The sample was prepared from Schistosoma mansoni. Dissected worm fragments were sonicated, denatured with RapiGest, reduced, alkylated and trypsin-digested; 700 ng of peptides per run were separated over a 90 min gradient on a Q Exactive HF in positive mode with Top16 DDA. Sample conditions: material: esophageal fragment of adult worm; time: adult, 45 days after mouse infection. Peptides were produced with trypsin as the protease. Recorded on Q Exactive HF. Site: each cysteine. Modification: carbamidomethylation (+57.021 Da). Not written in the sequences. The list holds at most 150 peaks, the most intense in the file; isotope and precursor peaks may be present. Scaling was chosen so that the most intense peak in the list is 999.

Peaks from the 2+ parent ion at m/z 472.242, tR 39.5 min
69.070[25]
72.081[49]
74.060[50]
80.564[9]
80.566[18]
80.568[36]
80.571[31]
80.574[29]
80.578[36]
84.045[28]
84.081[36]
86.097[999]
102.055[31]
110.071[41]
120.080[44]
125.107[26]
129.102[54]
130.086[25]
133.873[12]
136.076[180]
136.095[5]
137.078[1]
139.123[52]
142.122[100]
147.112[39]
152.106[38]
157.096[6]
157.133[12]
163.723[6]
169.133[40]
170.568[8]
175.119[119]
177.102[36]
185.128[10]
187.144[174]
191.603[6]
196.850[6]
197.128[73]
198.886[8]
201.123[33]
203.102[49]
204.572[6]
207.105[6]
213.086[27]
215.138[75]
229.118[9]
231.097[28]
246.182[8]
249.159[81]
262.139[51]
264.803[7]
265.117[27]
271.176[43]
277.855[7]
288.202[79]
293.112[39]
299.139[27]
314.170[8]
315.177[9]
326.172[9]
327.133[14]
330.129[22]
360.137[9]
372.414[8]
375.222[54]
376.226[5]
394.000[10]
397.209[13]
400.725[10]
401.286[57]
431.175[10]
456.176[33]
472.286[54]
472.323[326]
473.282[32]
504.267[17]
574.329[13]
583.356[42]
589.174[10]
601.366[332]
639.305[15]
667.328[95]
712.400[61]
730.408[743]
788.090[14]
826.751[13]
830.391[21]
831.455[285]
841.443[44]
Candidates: {"IYYELDK": 0.99}
Modified residues: none; Elemental formula: C45H66N8O14; Monoisotopic mass: 942.4698 Da; Explained intensity: 32%; Cleavages seen: 6 of 6; Protein match: 2-oxoglutarate dehydrogenase complex component E1 (A0A3Q0KF78); Protein's organism: Schistosoma mansoni; Neutral mass: 942.469 Da
What each peak is:
  84.045 Imm-E-H2O
  84.081 Imm-K-NH3
  86.097 Imm-L/I
  102.055 Imm-E
  129.102 y1-H2O
  130.086 y1-NH3
  136.076 Imm-Y
  137.078 Imm-Y M+1
  147.112 y1
  249.159 a2
  262.139 y2
  375.222 y3
  376.226 y3 M+1
  456.176 int. YYE
  504.267 y4
  667.328 y5
  830.391 y6